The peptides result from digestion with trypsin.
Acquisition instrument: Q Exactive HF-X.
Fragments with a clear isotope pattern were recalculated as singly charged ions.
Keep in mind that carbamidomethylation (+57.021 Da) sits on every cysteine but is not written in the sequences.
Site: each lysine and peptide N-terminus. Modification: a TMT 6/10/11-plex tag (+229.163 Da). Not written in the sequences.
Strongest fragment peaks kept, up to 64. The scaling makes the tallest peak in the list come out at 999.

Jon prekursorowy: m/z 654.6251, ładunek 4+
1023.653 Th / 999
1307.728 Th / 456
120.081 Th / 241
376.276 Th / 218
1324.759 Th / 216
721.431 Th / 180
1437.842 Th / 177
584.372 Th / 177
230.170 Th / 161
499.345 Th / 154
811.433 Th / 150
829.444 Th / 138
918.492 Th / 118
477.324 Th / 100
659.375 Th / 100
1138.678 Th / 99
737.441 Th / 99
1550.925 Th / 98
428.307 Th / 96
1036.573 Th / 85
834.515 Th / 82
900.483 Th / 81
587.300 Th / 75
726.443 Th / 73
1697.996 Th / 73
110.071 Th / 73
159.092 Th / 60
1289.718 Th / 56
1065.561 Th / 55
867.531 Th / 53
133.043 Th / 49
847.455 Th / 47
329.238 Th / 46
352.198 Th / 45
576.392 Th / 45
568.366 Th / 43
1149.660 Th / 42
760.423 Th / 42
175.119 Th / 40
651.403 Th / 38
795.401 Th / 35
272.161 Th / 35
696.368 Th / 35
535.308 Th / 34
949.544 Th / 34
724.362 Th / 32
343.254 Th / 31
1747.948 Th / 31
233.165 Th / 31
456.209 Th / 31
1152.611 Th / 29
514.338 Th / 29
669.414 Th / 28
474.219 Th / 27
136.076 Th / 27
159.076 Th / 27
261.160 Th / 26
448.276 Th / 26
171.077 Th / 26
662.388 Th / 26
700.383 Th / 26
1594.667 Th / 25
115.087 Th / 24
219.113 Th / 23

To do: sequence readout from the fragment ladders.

The precursor is at m/z 654.6251, its charge is 4+, and its neutral mass is 2614.471 Da.

Take water plus a proton (19.018) as the start and read the y series from the C-terminus:
y1 175.119: +156.101 = R
y(n) 1023.653: +848.534 = a stretch of undetermined residues
y(n) 1138.678: +115.025 = D
y(n) 1324.759: +186.081 = W
y(n) 1437.842: +113.083 = L/I
y(n) 1550.925: +113.083 = L/I
y(n) 1697.996: +147.071 = F
Intact peptide (MH+) less the final y ion: 917.48 = a stretch of undetermined residues

b-ion series, N-terminus onward, starting at 1.007 (a proton):
b1 329.238: +328.231 = V with the terminal +229.16
b2 428.307: +99.069 = V
b3 499.345: +71.038 = A
b4 659.375: +160.030 = C(+57.02)
b5 760.423: +101.048 = T
b6 847.455: +87.032 = S
b7 918.492: +71.037 = A
b8 1065.561: +147.069 = F

Combined: VVACTSAFLLWD[gap 848.534]R. These steps give only the mass of each gap. Each L may be isoleucine.

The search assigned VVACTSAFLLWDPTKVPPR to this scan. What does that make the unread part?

848.534 = PTK[TMT6plex]VPP (calculated 848.532)
Whole peptide: calculated 2614.471 Da, measured 2614.471.

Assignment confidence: 0.99
Matched peaks: 1023.653: y7 | 1307.728: y9-NH3 | 120.081: immonium F | 1324.759: y9 | 1437.842: y10 | 230.170: whole tag | 499.345: b3 | 829.444: b6-H2O | 918.492: b7 | 659.375: b4 | 1138.678: y8 | 1550.925: y11 | 428.307: b2 | 900.483: b7-H2O | 1697.996: y12 | 159.092: immonium W | 1065.561: b8 | 133.043: immonium C(cam) | 847.455: b6 | 329.238: b1 | 352.198: y3-NH3 | 760.423: b5 | 175.119: y1 | 233.165: internal-FL-CO | 159.076: internal-SA | 261.160: internal-FL | 219.113: internal-AF